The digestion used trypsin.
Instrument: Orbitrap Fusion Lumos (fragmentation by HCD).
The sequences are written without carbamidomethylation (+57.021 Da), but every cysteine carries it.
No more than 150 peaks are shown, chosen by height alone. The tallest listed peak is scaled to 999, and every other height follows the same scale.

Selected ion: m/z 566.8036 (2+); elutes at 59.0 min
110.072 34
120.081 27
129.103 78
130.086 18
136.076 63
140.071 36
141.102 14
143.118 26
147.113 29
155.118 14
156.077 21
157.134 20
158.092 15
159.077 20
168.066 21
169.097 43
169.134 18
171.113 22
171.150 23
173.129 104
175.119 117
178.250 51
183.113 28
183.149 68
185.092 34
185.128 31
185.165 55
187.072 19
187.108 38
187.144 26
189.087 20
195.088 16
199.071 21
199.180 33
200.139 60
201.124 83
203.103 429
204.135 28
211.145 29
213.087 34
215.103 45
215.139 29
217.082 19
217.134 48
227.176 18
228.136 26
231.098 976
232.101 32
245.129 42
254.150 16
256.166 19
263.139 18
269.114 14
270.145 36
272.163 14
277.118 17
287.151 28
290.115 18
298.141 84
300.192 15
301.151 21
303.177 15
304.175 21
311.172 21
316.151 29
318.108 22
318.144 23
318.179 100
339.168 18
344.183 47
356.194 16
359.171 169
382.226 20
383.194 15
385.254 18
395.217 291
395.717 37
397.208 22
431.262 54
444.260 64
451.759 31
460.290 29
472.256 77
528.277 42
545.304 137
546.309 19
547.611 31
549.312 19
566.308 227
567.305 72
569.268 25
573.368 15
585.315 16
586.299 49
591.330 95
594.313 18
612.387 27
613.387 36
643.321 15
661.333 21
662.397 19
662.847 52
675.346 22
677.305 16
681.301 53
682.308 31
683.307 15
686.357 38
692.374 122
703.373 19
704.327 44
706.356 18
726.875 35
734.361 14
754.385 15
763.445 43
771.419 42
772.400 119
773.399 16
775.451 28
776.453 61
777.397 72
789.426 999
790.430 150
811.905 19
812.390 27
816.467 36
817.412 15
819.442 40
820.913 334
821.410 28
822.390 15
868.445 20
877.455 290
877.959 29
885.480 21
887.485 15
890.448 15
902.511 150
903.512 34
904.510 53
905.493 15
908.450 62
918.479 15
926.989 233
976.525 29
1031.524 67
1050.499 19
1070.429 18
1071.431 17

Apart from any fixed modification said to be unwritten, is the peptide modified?
None to report.

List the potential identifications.
TEIPFNINGK
Posterior probability: 0.99
Other possibilities: none

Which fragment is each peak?
ion	m/z
y1	147.113
y2	204.135
y3	318.179
y4	431.262
y5	545.304
y6	692.374
y7	789.426
y7++	395.217
y8	902.511
y8++	451.759
b2	231.098
b3	344.183
y1-H2O	129.103
y1-NH3	130.086
y2-NH3	187.108
y3-NH3	301.151
y5-NH3	528.277
y6-NH3	675.346
y7-NH3	772.400
y8-NH3	885.480
b2-H2O	213.087
a2	203.103
internal IP-CO	183.149
internal NI-CO	200.139
internal IP	211.145
internal PF-CO	217.134
internal NI	228.136
internal PF	245.129
internal PFN	359.171
internal IPFN	472.256
internal PFNIN	586.299
internal PFNING	643.321
Imm-F	120.081
b2 iso1	232.101
y7++ iso1	395.717
y5 iso1	546.309
y7-NH3 iso1	773.399
y7 iso1	790.430
y8 iso1	903.512

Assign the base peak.
The ion observed at m/z 789.426 is y7. It represents the last 7 residues (PFNINGK), charge 1+.

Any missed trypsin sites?
None were missed.